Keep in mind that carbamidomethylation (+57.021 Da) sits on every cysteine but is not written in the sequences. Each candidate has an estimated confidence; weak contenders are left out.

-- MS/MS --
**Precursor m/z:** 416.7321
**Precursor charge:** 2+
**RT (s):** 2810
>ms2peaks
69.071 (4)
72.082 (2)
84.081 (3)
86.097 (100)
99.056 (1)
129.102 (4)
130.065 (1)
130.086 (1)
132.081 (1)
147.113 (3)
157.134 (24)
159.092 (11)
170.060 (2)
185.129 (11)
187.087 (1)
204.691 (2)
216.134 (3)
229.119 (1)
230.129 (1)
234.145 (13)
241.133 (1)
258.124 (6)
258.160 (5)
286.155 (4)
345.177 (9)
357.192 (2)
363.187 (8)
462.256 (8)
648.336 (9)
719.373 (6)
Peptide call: IAWVESK
P(correct): 0.99
Modified residues: none
Chemical formula: C39H61N9O11
Theoretical neutral mass: 831.4491 Da
Intensity explained: 95%
Backbone bonds with an ion: 6 of 6
Order not shown by the fragments: none
Peak assignments: 72.082 is V immonium | 84.081 is K-NH3 immonium | 86.097 is L/I immonium | 129.102 is y1-H2O+ | 130.086 is y1-NH3+ | 147.113 is y1+ | 157.134 is a2+ | 159.092 is W immonium | 185.129 is b2+ | 216.134 is y2-H2O+ | 229.119 is int(VE) | 230.129 is int(AW-CO) | 234.145 is y2+ | 258.124 is int(AW) | 258.160 is int(WV-CO) | 286.155 is int(WV) | 345.177 is y3-H2O+ | 357.192 is int(AWV) | 363.187 is y3+ | 462.256 is y4+ | 648.336 is y5+ | 719.373 is y6+

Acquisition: Peptides were produced with trypsin as the protease. Data acquired on Q Exactive.